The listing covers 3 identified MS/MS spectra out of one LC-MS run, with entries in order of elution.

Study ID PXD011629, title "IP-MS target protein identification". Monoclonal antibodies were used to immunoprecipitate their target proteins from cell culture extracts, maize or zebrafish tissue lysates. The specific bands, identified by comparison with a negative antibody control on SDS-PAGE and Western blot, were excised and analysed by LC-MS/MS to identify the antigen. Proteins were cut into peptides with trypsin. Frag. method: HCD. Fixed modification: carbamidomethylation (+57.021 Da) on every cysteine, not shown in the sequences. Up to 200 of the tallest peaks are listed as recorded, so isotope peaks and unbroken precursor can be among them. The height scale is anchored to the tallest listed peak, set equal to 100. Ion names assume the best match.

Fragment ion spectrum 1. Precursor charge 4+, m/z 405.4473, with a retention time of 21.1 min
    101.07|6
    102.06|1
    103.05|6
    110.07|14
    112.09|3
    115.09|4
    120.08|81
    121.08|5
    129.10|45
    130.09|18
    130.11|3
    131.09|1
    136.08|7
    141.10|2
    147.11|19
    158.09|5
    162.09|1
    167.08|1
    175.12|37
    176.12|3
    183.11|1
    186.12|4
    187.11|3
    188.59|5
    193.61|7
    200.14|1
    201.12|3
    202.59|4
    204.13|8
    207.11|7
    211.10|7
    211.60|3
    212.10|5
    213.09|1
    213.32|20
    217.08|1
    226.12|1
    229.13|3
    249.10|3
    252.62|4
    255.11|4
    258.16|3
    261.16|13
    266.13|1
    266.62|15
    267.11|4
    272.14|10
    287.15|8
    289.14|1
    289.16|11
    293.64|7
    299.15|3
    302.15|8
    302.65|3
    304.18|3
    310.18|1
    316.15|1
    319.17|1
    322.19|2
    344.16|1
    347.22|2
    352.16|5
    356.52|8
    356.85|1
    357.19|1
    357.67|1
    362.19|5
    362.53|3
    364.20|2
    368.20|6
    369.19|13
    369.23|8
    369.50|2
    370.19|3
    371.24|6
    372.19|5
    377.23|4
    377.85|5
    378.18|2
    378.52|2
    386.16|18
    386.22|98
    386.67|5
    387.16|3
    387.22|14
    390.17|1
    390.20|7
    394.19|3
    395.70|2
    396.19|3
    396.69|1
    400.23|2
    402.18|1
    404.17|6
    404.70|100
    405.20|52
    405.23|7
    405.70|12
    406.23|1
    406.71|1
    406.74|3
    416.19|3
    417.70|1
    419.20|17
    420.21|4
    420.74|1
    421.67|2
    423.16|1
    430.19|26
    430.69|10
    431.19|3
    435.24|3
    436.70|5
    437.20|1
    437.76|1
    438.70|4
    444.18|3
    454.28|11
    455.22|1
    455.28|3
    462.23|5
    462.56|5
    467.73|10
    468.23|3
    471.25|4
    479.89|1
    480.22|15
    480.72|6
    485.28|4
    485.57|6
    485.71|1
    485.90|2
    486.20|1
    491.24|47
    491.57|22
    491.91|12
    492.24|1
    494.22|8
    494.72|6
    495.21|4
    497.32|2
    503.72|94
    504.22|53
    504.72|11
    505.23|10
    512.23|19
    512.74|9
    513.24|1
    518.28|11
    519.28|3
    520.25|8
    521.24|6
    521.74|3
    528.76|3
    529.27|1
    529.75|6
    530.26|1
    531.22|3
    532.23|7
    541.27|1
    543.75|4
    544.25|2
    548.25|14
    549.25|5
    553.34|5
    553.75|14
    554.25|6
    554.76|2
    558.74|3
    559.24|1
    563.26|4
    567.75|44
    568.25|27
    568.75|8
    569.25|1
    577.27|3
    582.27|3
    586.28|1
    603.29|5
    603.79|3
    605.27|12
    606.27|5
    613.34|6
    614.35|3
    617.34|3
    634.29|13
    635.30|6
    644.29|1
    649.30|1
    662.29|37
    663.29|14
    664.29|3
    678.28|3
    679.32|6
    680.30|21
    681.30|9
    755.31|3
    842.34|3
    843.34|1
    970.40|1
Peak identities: 175.12 (y1) | 289.16 (y2) | 386.22 (y3) | 193.61 (y3^2) | 485.28 (y4) | 613.34 (y5) | 471.25 (y8^2) | 528.76 (y9^2) | 586.28 (y10^2) | 462.23 (y12^3) | 491.24 (y13^3) | 563.26 (b5) | 678.28 (b6) | 417.70 (b7^2) | 503.72 (b9^2) | 567.75 (b10^2) | 158.09 (y1-17) | 272.14 (y2-17) | 368.20 (y3-18) | 369.19 (y3-17) | 520.25 (y9-17^2) | 577.27 (y10-18^2) | 558.74 (b10-18^2) | 207.11 (a2) | 212.10 (internal PN) | 387.16 (internal RN[+0.9840]D) | 416.19 (internal SGRN[+0.9840]) | 444.18 (internal GRN[+0.9840]D) | 101.07 (Q immonium) | 112.09 (R-17 immonium) | 120.08 (F immonium) | 121.08 (F immonium 13C) | 176.12 (y1 13C) | 370.19 (y3-17 13C) | 387.22 (y3 13C) | 462.56 (y12^3 13C) | 491.57 (y13^3 13C) | 491.91 (y13^3 13C2) | 492.24 (y13^3 13C3) | 504.22 (b9^2 13C) | 504.72 (b9^2 13C2) | 505.23 (b9^2 13C3) | 529.27 (y9^2 13C) | 568.25 (b10^2 13C) | 568.75 (b10^2 13C2) | 569.25 (b10^2 13C3) | 614.35 (y5 13C)
Assignment: FSGRN[+0.9840]DRGDQVPNR (prob. 95%)
Calculated monoisotopic mass: 1617.7608 Da | Share of listed intensity explained: 42% | Protein match: Cell division cycle and apoptosis regulator protein 1 (CCAR1, Q8IX12) | Location: 301-314

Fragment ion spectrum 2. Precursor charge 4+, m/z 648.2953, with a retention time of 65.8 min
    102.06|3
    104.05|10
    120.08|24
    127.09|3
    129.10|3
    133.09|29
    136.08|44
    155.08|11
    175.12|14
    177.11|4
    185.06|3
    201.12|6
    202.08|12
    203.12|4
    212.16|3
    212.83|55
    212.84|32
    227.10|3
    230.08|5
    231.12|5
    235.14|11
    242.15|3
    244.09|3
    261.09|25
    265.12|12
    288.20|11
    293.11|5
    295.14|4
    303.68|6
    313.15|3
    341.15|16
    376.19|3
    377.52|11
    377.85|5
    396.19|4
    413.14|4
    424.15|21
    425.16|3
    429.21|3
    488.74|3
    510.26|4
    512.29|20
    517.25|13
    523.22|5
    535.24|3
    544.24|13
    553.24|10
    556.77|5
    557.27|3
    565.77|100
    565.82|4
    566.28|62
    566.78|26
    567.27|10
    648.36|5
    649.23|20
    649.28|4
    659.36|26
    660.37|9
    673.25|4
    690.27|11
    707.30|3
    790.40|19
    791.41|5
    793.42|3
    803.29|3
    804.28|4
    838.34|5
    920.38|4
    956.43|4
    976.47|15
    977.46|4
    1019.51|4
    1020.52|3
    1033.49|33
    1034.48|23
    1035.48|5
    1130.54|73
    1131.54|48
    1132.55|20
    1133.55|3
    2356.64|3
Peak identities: 175.12 (y1) | 288.20 (y2) | 512.29 (y4) | 659.36 (y5) | 790.40 (y6) | 976.47 (y8) | 488.74 (y8^2) | 1033.49 (y9) | 517.25 (y9^2) | 1130.54 (y10) | 565.77 (y10^2) | 377.52 (y10^3) | 230.08 (b2) | 544.24 (b5) | 707.30 (b6) | 838.34 (b7) | 556.77 (y10-18^2) | 413.14 (b4-18) | 690.27 (b6-17) | 920.38 (b8-17) | 202.08 (a2) | 127.09 (internal PG-28) | 155.08 (internal PG) | 203.12 (internal MV-28) | 231.12 (internal MV) | 244.09 (internal GGE) | 261.09 (internal ME) | 265.12 (internal EY-28) | 293.11 (internal EY) | 341.15 (internal PGGE) | 424.15 (internal MEY) | 429.21 (internal NSNL) | 523.22 (internal VMEY) | 102.06 (E immonium) | 104.05 (M immonium) | 120.08 (F immonium) | 136.08 (Y immonium) | 377.85 (y10^3 13C) | 425.16 (internal MEY 13C) | 557.27 (y10-18^2 13C) | 566.28 (y10^2 13C) | 566.78 (y10^2 13C2) | 567.27 (y10^2 13C3) | 660.37 (y5 13C) | 791.41 (y6 13C) | 977.46 (y8 13C) | 1034.48 (y9 13C) | 1035.48 (y9 13C2) | 1131.54 (y10 13C) | 1132.55 (y10 13C2) | 1133.55 (y10 13C3)
Assignment: DNSNLYMVMEYVPGGEMFSHLR with an M+1 precursor (prob. 99%)
Calculated monoisotopic mass: 2588.1498 Da | Share of listed intensity explained: 77%

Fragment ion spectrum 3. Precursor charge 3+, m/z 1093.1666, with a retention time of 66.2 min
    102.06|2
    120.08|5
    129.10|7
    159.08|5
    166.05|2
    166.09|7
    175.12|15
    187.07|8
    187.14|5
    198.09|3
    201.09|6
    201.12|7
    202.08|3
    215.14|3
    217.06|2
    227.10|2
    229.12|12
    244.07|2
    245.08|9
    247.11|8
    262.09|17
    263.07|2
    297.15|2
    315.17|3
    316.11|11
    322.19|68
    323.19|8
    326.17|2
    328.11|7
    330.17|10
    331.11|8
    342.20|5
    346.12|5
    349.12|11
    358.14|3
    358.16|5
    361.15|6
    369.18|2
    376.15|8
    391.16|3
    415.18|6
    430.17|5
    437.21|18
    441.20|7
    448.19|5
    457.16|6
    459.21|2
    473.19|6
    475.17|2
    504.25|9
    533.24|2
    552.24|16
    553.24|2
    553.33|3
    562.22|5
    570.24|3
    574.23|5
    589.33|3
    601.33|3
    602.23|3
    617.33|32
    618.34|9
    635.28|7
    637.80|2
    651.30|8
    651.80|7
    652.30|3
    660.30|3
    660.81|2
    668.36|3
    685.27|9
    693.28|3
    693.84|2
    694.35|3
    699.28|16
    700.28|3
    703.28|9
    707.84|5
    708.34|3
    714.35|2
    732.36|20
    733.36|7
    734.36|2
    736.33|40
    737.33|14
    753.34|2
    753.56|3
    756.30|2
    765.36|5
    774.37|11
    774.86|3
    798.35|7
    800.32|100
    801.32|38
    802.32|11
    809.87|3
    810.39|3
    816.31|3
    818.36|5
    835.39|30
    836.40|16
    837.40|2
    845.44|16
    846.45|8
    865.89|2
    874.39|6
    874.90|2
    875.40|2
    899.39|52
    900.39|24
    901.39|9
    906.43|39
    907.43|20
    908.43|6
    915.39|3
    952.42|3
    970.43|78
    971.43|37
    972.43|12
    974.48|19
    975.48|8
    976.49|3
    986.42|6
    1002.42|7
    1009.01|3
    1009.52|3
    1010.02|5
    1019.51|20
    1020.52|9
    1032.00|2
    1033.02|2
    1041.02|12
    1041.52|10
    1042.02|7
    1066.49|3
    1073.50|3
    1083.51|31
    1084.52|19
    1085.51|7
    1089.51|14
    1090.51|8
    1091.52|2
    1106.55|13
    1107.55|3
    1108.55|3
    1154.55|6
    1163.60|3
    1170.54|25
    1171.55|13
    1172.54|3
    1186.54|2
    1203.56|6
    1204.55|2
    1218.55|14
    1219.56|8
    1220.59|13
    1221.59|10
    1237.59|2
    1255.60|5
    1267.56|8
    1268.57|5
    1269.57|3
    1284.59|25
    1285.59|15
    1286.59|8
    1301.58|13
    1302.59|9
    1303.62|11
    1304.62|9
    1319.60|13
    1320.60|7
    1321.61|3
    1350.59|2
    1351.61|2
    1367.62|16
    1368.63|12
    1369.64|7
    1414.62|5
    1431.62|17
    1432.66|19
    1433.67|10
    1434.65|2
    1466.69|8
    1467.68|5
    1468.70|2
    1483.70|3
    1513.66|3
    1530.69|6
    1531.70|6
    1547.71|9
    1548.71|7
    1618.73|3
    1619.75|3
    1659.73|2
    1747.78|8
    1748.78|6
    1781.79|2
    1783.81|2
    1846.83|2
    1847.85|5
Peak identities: 175.12 (y1) | 322.19 (y2) | 437.21 (y3) | 552.24 (y4) | 358.14 (y5^2) | 816.31 (y6) | 915.39 (y7) | 986.42 (y8) | 1186.54 (y10) | 1431.62 (y12) | 1530.69 (y13) | 1659.73 (y14) | 865.89 (y15^2) | 391.16 (b3) | 504.25 (b4) | 617.33 (b5) | 732.36 (b6) | 845.44 (b7) | 974.48 (b8) | 1089.51 (b9) | 1218.55 (b10) | 1319.60 (b11) | 660.30 (b11^2) | 1547.71 (b13) | 774.37 (b13^2) | 1618.73 (b14) | 809.87 (b14^2) | 1747.78 (b15) | 874.39 (b15^2) | 1513.66 (y13-17) | 553.33 (b5-64) | 668.36 (b6-64) | 714.35 (b6-18) | 1154.55 (b10-64) | 1255.60 (b11-64) | 1301.58 (b11-18) | 651.30 (b11-18^2) | 707.84 (b12-18^2) | 765.36 (b13-18^2) | 589.33 (a5) | 297.15 (internal NSL-18) | 315.17 (internal NSL) | 316.11 (internal DAE) | 328.11 (internal DET-18) | 330.17 (internal TID) | 342.20 (internal DLI) | 346.12 (internal DET) | 358.16 (internal DLE) | 376.15 (internal M[+15.9949]DL) | 415.18 (internal DAEV) | 459.21 (internal DETI) | 473.19 (internal DLED) | 475.17 (internal EDET) | 102.06 (E immonium) | 120.08 (F immonium) | 323.19 (y2 13C) | 553.24 (y4 13C) | 618.34 (b5 13C) | 651.80 (b11-18^2 13C) | 652.30 (b11-18^2 13C2) | 660.81 (b11^2 13C) | 708.34 (b12-18^2 13C) | 733.36 (b6 13C) | 734.36 (b6 13C2) | 846.45 (b7 13C) | 874.90 (b15^2 13C) | 875.40 (b15^2 13C2) | 975.48 (b8 13C) | 976.49 (b8 13C2) | 1090.51 (b9 13C) | 1091.52 (b9 13C2) | 1219.56 (b10 13C) | 1302.59 (b11-18 13C) | 1320.60 (b11 13C) | 1321.61 (b11 13C2) | 1531.70 (y13 13C) | 1548.71 (b13 13C) | 1619.75 (b14 13C) | 1748.78 (b15 13C)
Assignment: KM[+15.9949]DLIDLEDETIDAEVMNSLAVTM[+31.9898]DDFR (prob. 85%); else anything else (prob. 15%)
Calculated monoisotopic mass: 3276.4724 Da | Share of listed intensity explained: 33%